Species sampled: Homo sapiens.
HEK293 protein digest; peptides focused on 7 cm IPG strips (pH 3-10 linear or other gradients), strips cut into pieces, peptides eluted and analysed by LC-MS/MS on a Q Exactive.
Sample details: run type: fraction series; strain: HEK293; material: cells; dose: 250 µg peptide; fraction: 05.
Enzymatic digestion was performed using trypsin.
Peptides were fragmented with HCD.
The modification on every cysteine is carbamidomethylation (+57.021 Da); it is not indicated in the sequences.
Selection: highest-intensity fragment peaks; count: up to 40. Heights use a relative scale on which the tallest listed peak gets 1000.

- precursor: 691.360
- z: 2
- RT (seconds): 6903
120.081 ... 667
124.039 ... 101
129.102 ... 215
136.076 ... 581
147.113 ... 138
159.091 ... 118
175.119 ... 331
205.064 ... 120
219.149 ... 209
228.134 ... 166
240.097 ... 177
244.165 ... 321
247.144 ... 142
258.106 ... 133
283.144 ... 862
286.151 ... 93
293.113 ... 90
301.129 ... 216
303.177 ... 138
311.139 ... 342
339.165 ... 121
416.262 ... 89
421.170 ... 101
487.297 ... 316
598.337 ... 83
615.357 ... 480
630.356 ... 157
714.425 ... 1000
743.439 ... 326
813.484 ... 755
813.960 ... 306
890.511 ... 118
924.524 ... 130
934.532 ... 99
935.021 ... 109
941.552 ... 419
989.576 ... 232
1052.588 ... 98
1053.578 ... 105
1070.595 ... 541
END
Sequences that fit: {"FYEQVVQAIQR as its M+1 isotope": 0.90}
Modified residues: none; Share of listed intensity explained: 63%; Bonds covered: 8 of 10; Species: Homo sapiens; Observed mass: 1380.705 Da (M+1 peak); Order taken from the database: F1-Y2, Q4-V5
Fragment assignments: 120.081 [Imm-F]; 136.076 [Imm-Y]; 175.119 [y1]; 228.134 [int. QV]; 240.097 [int. EQ-18]; 258.106 [int. EQ]; 283.144 [a2]; 286.151 [y2-17]; 293.113 [int. YE]; 303.177 [y2]; 311.139 [b2]; 416.262 [y3]; 421.170 [int. YEQ]; 487.297 [y4]; 615.357 [y5]; 714.425 [y6]; 924.524 [y8-17]; 941.552 [y8]; 1052.588 [y9-18]; 1070.595 [y9]